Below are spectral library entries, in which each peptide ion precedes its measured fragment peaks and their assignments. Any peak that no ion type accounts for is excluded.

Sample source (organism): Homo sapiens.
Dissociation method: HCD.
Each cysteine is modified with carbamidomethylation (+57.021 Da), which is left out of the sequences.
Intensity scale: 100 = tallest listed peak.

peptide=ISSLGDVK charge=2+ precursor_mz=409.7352
129.103/29 y1-H2O
130.087/10 y1-NH3
147.113/25 y1
173.129/77 a2
183.113/13 b2-H2O
201.124/44 b2
228.171/13 y2-H2O
240.135/3 int SLG-H2O
246.182/96 y2
258.145/3 int SLG
270.145/16 b3-H2O
286.140/15 int LGD
361.208/5 y3
373.172/19 int SLGD
385.209/3 int LGDV
418.230/32 y4
531.318/16 y5
600.334/4 y6-H2O
618.346/73 y6
687.367/8 y7-H2O
705.379/100 y7
Estimated confidence: 0.99

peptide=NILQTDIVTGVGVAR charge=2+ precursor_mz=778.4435
175.119/22 y1
183.113/15 int VT-H2O
200.140/100 a2
201.123/9 int VT
228.135/63 b2
242.150/17 int LQ
246.156/11 y2
341.219/19 b3
402.246/17 y4
458.226/3 int LQTD
558.336/15 y6
659.385/32 y7
685.357/6 b6
758.449/36 y8
871.538/29 y9
986.561/24 y10
1087.615/42 y11
1197.658/8 y12-H2O
1198.651/14 y12-NH3
1215.669/25 y12
1328.763/15 y13
Estimated confidence: 0.99